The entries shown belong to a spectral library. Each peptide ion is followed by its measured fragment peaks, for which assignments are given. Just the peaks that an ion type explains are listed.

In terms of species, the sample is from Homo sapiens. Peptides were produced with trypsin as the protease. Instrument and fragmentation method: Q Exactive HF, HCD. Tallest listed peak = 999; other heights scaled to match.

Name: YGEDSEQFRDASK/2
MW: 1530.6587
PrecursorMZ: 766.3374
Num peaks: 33
129.1029 325 y1-H2O
130.0873 223 y1-NH3
136.0762 999 imm(Y)
147.1132 357 y1
187.0702 86 GE internal
193.0978 140 a2
216.1348 100 y2-H2O
221.0927 548 b2
234.1458 432 y2
245.0757 73 ED internal
302.0997 131 GED internal
305.1828 399 y3
350.1354 268 b3
465.1629 284 b4
534.2620 319 y9++
576.3128 213 y5
591.7753 305 y10++
656.2957 267 y11++
663.2226 58 b6-H2O
676.2910 78 y12-NH3++
684.8067 598 y12++
723.3803 378 y6
834.4109 128 y7-NH3
851.4385 385 y7
963.4515 54 y8-NH3
980.4835 295 y8
1067.5161 593 y9
1182.5424 399 y10
1227.4968 358 b10
1298.5372 210 b11
1311.5770 136 y11
1368.6005 262 y12
1385.5609 215 b12
How sure: 0.99